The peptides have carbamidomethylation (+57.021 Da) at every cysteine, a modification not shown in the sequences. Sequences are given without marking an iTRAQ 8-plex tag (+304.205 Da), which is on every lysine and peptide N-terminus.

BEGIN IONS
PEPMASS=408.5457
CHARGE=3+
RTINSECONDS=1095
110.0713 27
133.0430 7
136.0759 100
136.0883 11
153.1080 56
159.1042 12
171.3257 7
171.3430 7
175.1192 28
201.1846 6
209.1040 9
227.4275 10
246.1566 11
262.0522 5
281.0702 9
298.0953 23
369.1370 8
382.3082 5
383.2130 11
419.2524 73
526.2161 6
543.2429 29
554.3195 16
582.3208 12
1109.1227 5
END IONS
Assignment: NYVCHAR [99%]
Elemental formula: C45[13C]7H82N17[15N]O14S
Backbone bonds with an ion: 6 of 6
Taxon: Capra hircus
Marked peaks:
110.0713	immonium H
133.0430	immonium C(cam)
136.0759	immonium Y
175.1192	y1+
209.1040	HA internal
246.1566	y2+
298.0953	CH internal
383.2130	y3+
419.2524	b1+
526.2161	y4-NH3+
543.2429	y4+
554.3195	a2+
582.3208	b2+

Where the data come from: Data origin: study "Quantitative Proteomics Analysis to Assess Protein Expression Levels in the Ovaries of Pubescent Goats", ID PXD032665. Sampled organism(s): Capra hircus. The sample: strain: Anhui white goat; material: ovary; itraq mix: prepubertal and pubertal ovaries. The peptides come from proteins digested with trypsin. The data come from Q Exactive HF.